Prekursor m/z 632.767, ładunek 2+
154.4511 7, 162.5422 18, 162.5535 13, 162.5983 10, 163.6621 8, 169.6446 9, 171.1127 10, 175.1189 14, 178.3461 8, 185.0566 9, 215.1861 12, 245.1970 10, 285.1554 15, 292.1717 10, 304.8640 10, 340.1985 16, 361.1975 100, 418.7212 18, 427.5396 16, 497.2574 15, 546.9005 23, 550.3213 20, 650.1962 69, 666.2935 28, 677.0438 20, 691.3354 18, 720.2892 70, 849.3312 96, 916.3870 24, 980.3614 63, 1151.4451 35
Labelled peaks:
mz,ion
175.1189,y1
361.1975,y2
720.2892,y5
849.3312,y6
980.3614,y7
1151.4451,y9
171.1127,b2
285.1554,b3
Suggested sequence: LGNMEEDDWR
Reliability: 0.99
Alternative assignments: -
Mods: none
Elemental formula: C52H77N15O20S
Monoisotopic mass: 1263.5190 Da
Backbone bonds with an ion: 7 of 9
Residues the ladder does not order: E6-D8

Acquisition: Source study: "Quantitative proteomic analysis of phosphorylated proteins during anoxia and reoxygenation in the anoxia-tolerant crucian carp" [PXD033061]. Organism(s): Carassius carassius. Recorded for this sample: material: brain; extract: phosphopeptides (TiO2 enrichment). Proteolytic enzyme: trypsin. Run on Q Exactive.